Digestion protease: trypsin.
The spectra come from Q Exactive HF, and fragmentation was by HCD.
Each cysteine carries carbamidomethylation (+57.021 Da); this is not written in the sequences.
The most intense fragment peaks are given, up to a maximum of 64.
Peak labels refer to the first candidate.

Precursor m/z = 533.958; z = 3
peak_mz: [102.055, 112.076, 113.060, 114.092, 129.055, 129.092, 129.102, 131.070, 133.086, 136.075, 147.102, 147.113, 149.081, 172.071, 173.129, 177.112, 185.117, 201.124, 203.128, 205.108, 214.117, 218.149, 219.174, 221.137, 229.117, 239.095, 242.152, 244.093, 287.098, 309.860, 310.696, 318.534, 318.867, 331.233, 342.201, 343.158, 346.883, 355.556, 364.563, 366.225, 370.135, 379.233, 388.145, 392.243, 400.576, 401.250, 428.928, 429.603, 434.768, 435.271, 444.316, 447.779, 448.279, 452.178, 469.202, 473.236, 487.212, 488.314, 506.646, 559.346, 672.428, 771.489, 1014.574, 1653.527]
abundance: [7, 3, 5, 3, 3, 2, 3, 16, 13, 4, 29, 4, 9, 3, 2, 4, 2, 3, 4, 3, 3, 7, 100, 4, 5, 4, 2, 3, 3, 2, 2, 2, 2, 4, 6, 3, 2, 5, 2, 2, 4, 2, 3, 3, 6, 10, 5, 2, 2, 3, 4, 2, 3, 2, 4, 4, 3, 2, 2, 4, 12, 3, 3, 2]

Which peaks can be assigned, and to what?
672.428 (y6), 218.149 (y2), 102.055 (immonium E), 370.135 (b4-H2O), 147.113 (y1), 469.202 (b5-H2O), 559.346 (y5), 444.316 (y4), 331.233 (y3), 201.124 (y2-NH3), 287.098 (b3), 1014.574 (y9), 129.102 (y1-H2O), 771.489 (y7), 388.145 (b4), 487.212 (b5), 172.071 (b2)

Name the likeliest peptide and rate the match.
NGDTVVNEVLDIIAK - 99%

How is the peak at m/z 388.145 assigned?
m/z 388.145 is labelled b4, which refers to the first 4 residues (NGDT), charge 1+.

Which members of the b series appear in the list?
b2, b3, b4 and b5.